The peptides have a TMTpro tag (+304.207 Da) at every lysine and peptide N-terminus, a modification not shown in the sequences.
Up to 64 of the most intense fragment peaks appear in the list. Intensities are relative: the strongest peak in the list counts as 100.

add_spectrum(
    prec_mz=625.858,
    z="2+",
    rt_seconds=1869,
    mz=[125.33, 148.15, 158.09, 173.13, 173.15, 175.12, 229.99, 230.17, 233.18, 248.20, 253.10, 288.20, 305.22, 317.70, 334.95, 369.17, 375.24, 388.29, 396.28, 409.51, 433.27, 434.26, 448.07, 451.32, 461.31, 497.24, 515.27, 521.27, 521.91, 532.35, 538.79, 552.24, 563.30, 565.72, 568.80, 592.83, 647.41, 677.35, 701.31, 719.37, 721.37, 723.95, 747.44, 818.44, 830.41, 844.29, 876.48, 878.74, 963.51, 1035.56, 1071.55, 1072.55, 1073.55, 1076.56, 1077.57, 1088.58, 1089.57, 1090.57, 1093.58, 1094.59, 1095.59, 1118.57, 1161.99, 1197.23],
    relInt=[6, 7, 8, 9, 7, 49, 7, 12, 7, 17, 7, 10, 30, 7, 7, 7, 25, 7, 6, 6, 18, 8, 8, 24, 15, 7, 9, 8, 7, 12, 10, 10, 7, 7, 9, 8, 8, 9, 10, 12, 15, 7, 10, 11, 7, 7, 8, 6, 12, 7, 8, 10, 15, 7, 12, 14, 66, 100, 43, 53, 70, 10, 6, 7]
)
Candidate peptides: {"QVSQESLR": 0.99}
Formula: C46[13C]7H92N14[15N]2O18; Theoretical neutral mass: 1249.6951 Da; Explained intensity: 21%; Backbone bonds with an ion: 6 of 7; Protein's organism: Mus musculus; Residues the ladder does not order: S3-Q4
Annotated peaks: y1 +R = 175.12, y2 +L = 288.20, y3 +S = 375.24, y6 +SQE = 719.37, y7 +V = 818.44, b1 +Q = 433.27, b2 +V = 532.35, b4 +SQ = 747.44, b5 +E = 876.48, b6 +S = 963.51, y1-NH3 = 158.09, tag ion = 305.22

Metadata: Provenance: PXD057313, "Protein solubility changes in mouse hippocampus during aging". Organism(s): Mus musculus. The sample: run type: fraction series; material: hippocampus; fraction: 27. Proteins were digested with trypsin. Run on Orbitrap Exploris 480, fragmented with HCD.